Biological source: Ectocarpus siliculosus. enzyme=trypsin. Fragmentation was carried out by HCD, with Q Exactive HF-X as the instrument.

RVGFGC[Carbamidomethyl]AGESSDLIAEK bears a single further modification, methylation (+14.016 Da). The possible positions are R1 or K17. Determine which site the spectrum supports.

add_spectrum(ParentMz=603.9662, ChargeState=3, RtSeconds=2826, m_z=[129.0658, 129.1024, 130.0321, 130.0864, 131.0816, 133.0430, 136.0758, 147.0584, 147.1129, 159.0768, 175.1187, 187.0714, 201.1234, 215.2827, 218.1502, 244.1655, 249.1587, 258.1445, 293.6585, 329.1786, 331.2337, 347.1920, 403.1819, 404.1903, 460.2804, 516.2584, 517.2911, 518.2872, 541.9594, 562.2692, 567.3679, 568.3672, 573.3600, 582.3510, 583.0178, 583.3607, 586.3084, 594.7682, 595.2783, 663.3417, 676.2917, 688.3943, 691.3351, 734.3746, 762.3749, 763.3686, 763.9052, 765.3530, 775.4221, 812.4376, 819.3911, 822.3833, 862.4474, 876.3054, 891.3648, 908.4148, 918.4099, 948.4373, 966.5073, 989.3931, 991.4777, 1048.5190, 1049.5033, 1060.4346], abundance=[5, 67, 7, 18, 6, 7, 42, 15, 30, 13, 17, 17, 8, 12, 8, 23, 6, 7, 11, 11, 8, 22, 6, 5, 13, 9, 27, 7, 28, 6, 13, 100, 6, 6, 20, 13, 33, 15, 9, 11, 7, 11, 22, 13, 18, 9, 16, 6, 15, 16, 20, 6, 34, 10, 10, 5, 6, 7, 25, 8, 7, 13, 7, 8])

For y1 at 147.1129, b6 at 691.3351 and y8 at 862.4474, R1 gives a match and placement on K17 gives none. R1 is the site: R[Methyl]VGFGC[Carbamidomethyl]AGESSDLIAEK.

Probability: 0.99
Annotation: 129.10 (y1-H2O) | 862.45 (y8) | 147.11 (y1) | 691.34 (b6) | 347.19 (y3) | 819.39 (b8) | 130.09 (y1-NH3) | 762.37 (b7) | 775.42 (y7) | 734.37 (a7) | 1048.52 (y10) | 460.28 (y4) | 663.34 (a6) | 329.18 (y3-H2O) | 688.39 (y6) | 948.44 (b9) | 133.04 (immonium C(cam)) | 258.14 (y2-H2O) | 573.36 (y5) | 403.18 (internal SSDL)